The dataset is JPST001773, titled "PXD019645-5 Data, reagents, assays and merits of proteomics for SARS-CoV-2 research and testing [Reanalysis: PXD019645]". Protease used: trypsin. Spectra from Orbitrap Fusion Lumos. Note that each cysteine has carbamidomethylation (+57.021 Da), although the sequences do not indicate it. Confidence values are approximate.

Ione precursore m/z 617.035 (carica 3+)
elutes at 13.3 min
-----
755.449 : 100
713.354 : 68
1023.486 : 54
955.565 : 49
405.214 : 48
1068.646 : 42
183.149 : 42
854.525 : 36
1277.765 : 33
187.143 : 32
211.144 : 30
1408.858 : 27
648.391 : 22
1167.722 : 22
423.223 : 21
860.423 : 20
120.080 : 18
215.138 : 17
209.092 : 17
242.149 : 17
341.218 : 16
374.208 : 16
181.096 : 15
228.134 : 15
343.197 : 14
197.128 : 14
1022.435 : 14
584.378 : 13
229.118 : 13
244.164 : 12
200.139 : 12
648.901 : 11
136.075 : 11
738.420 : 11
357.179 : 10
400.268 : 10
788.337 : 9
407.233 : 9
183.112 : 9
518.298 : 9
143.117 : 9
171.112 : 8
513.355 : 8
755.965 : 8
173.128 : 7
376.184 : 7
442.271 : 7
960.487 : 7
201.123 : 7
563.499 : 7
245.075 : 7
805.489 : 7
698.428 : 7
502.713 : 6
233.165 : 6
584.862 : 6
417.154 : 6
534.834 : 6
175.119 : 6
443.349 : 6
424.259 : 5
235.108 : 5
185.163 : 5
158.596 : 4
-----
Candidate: EPLTIQVLTVGNALRPK
Reliability: 0.99
Modified residues: none
Chemical formula: C83H145N23O24
Bond coverage: 12 of 16
Neutral mass: 1848.083 Da
Residues whose order the peaks leave open: E1-T4, P16-K17
Matched peaks:
mz,ion
209.092,b2-H2O
244.164,y2
341.218,IQV internal
343.197,TIQ internal
400.268,y3
423.223,b4-H2O
513.355,y4
534.834,y10²⁺
584.378,y5
648.391,y12²⁺
698.428,y6
738.420,y7-NH3
755.449,y7
854.525,y8
955.565,y9
1068.646,y10
1167.722,y11
1277.765,y12-H2O
1408.858,y13